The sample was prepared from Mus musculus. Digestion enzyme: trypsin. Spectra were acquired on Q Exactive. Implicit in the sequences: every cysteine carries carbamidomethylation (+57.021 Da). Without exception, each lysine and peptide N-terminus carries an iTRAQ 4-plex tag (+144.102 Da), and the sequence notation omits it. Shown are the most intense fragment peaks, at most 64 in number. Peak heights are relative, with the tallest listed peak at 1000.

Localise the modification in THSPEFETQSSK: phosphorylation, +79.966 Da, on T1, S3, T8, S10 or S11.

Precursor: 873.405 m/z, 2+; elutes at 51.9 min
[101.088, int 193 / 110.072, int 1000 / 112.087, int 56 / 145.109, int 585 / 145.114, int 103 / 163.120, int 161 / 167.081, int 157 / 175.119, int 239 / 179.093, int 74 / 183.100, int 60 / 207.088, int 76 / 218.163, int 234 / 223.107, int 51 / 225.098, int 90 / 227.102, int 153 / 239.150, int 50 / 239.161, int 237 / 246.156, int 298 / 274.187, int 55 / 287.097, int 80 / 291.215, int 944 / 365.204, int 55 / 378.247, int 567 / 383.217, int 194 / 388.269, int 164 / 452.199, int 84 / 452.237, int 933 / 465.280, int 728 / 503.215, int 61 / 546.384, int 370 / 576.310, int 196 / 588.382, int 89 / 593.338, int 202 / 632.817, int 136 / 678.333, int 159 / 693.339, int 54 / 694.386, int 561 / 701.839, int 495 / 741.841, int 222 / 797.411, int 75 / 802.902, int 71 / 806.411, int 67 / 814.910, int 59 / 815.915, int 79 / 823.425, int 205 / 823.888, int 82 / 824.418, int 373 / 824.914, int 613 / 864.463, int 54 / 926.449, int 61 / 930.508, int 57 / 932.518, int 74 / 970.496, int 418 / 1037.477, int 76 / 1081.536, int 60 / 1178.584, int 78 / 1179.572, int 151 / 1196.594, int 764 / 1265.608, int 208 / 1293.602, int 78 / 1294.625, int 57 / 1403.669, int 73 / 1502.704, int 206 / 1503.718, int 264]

site: S3 | peptide: THS[Phospho]PEFETQSSK. S3, not T1, is consistent with b1 at 246.156 and b2 at 383.217. The fragment evidence, y5 at 694.386, y7 at 970.496 and y9 at 1196.594, agrees with S3 but not with T8. S3, not S10, is consistent with y3 at 465.280, y5 at 694.386 and y9 at 1196.594.

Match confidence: 0.99
Assigned peaks:
- Imm-H, 110.072
- tag ion, 145.109
- a1, 218.163
- int. PE, 227.102
- b1, 246.156
- y1-NH3, 274.187
- y1, 291.215
- b2-H2O, 365.204
- y2, 378.247
- b2, 383.217
- b3-H3PO4, 452.237
- y3, 465.280
- int. PEFE, 503.215
- y4-NH3, 576.310
- y4, 593.338
- b5-H3PO4, 678.333
- y5, 694.386
- y11-H3PO4++, 701.839
- y6, 823.425
- prec-H3PO4++, 824.418
- prec-H3PO4++ isotope, 824.914
- y7, 970.496
- y8-H2O, 1081.536
- y9-H2O, 1178.584
- y9-NH3, 1179.572
- y9, 1196.594
- y10-H3PO4, 1265.608